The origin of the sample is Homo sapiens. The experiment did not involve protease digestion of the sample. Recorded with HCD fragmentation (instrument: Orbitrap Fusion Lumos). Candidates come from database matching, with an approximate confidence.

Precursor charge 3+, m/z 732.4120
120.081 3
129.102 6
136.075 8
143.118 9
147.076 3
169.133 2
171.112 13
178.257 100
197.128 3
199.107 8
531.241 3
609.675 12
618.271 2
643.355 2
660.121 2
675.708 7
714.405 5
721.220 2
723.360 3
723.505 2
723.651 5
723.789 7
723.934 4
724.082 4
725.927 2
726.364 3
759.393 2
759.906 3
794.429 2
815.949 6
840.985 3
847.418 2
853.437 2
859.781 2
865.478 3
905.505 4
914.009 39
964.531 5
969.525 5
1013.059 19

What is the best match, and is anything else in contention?
AVPTPVITWRKVTKSPEGTQ (prob. 99%)

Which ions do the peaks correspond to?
{"147.076": "y1", "531.241": "y5", "618.271": "y6", "847.418": "y8", "815.949": "y14(2+)", "865.478": "y15(2+)", "914.009": "y16(2+)", "964.531": "y17(2+)", "643.355": "y17(3+)", "1013.059": "y18(2+)", "675.708": "y18(3+)", "171.112": "b2", "143.118": "a2"}